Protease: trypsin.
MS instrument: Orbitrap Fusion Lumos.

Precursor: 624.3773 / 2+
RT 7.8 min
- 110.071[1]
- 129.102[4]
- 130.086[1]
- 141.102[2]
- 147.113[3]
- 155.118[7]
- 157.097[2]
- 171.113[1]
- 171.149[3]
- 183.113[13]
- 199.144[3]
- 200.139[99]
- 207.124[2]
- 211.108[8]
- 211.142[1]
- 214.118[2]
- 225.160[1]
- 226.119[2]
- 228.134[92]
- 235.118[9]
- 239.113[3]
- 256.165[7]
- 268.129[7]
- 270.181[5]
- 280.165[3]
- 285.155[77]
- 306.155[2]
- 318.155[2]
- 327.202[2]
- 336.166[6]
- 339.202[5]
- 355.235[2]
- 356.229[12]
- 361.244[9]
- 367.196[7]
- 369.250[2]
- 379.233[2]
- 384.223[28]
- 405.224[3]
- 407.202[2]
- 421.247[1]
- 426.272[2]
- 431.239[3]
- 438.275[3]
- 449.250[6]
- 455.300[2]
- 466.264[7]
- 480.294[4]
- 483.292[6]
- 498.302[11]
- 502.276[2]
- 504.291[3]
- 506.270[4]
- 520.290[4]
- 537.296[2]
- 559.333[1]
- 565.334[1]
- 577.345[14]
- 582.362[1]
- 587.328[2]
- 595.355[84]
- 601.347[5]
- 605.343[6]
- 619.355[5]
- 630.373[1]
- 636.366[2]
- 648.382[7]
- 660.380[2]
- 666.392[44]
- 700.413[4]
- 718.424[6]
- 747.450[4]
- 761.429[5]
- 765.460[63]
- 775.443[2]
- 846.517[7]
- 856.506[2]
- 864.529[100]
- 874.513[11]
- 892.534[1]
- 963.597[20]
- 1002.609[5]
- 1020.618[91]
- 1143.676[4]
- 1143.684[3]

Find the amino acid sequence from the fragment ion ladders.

The neutral mass calculated from the precursor m/z 624.3773 and charge 2+ is 1246.740 Da.

y ions in order from the C-terminus, measured from water plus a proton (19.018):
y1 147.113: +128.095 = K
y3 361.244: +214.131 = a mass that would fit L/I + T
y4 498.302: +137.058 = H
y5 595.355: +97.053 = P
y6 666.392: +71.037 = A
y7 765.460: +99.068 = V
y8 864.529: +99.069 = V
y9 963.597: +99.068 = V
y10 1020.618: +57.021 = G
Whole peptide (MH+) minus the last y ion: 227.13 = a mass that would fit A + R, or L/I + N, or Q + V

b ions, from the N-terminus, starting at a proton (1.007):
b2 228.134: +227.127 = a mass that would fit A + R, or L/I + N, or Q + V
b3 285.155: +57.021 = G
b4 384.223: +99.068 = V
b5 483.292: +99.069 = V
b6 582.362: +99.070 = V

Together the steps give [227.127 Da]GVVVAPH[214.131 Da]K, with each open stretch written as its mass.

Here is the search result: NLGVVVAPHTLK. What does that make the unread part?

227.127 Da is NL, whose residues add up to 227.127.
214.131 Da is TL, whose residues add up to 214.132.
The whole peptide comes to 1246.740 Da, against 1246.740 measured.

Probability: 0.99
Assigned peaks:
864.529	y8
200.139	a2
228.134	b2
1020.618	y10
595.355	y5
285.155	b3
765.460	y7
666.392	y6
384.223	b4
963.597	y9
577.345	y5-18
356.229	a4
498.302	y4
361.244	y3
235.118	internal PH
211.108	b2-17
648.382	y6-18
367.196	b4-17
466.264	b5-17
846.517	y8-18
256.165	internal GVV
268.129	b3-17
483.292	b5
449.250	internal PHTL
336.166	internal PHT
1002.609	y10-18
270.181	internal LGV
129.102	y1-18
747.450	y7-18
480.294	y4-18
171.149	internal VV-28
147.113	y1
199.144	internal VV
239.113	internal HT
405.224	internal VAPH
369.250	internal LGVV
355.235	internal GVVV
306.155	internal APH
455.300	a5
157.097	internal GV
318.155	internal PHT-18
636.366	b7-17
407.202	internal APHT
207.124	internal PH-28
110.071	H immonium
171.113	internal LG
565.334	b6-17
582.362	b6
130.086	y1-17